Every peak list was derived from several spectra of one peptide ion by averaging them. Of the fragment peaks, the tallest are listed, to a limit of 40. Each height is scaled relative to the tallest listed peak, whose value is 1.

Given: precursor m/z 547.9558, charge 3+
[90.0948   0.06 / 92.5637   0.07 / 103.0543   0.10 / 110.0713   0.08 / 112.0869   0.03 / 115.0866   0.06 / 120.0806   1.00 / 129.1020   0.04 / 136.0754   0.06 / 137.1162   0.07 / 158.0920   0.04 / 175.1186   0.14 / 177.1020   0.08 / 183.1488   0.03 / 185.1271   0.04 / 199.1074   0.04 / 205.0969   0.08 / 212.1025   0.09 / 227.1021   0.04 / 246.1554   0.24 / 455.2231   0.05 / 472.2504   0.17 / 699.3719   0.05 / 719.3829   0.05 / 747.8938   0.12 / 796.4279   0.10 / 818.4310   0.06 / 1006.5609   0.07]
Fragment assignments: 175.1186 (y1); 246.1554 (y2); 472.2504 (y4); 699.3719 (y6); 796.4279 (y7); 1006.5609 (y9); 719.3829 (y13^2); 747.8938 (y14^2); 205.0969 (b2); 158.0920 (y1-NH3); 455.2231 (y4-NH3); 177.1020 (a2); 199.1074 (internal-PE-CO); 212.1025 (internal-PN); 227.1021 (internal-PE); 112.0869 (imm(R-NH3)); 120.0806 (imm(F))
Top candidate: FGCATRPIPNLPEAR (99%)
PTMs: none
Formula: C72H116N22O20S
Calculated monoisotopic mass: 1640.8457 Da
Share of listed intensity explained: 78%
Bonds covered: 8 of 14
From protein: Ribonuclease I (rna, P21338)
Residues whose order the peaks leave open: C3-R6, P7-I8, N10-L11, P12-E13

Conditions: Taxonomy: Escherichia coli. How were the ions fragmented? By HCD.